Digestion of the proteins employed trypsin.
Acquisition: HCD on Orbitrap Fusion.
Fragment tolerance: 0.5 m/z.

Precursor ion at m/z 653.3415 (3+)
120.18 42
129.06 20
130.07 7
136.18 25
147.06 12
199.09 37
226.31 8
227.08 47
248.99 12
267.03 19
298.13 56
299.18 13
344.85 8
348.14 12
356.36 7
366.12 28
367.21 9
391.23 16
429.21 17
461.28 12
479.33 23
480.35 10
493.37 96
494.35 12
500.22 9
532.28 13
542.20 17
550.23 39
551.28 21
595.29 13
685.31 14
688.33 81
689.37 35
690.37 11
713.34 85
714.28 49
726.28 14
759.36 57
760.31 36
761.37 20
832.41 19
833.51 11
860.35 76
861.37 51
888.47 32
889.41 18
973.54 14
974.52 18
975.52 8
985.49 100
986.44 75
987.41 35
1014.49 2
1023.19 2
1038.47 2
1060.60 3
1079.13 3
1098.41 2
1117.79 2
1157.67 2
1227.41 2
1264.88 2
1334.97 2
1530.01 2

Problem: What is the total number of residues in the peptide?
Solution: It has 17 residues.

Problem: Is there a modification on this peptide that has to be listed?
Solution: No, nothing to report.

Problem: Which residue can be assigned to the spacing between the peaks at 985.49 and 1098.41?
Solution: Observed 112.92, residue mass 113.08, matched to leucine or isoleucine (L/I).

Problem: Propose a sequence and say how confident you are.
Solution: EHVLAYFLPEAPAEMLK - 99%

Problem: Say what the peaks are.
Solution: 120.18: imm(F) | 129.06: y1-H2O | 136.18: imm(Y) | 147.06: y1 | 248.99: b2-H2O | 267.03: b2 | 344.85: y6++ | 348.14: b3-H2O | 366.12: b3 | 367.21: b3 isotope | 391.23: y3 | 461.28: b4-H2O | 479.33: b4 | 480.35: b4 isotope | 493.37: y9++ | 532.28: b5-H2O | 550.23: b5 | 685.31: a6 | 688.33: y6 | 689.37: y6 isotope | 713.34: b6 | 714.28: b6 isotope | 759.36: y7 | 760.31: y7 isotope | 832.41: a7 | 860.35: b7 | 861.37: b7 isotope | 888.47: y8 | 889.41: y8 isotope | 973.54: b8 | 985.49: y9 | 986.44: y9 isotope | 1098.41: y10

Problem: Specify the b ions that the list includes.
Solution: b2, b3, b4, b5, b6, b7 and b8.

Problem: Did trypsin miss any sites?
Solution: None were missed.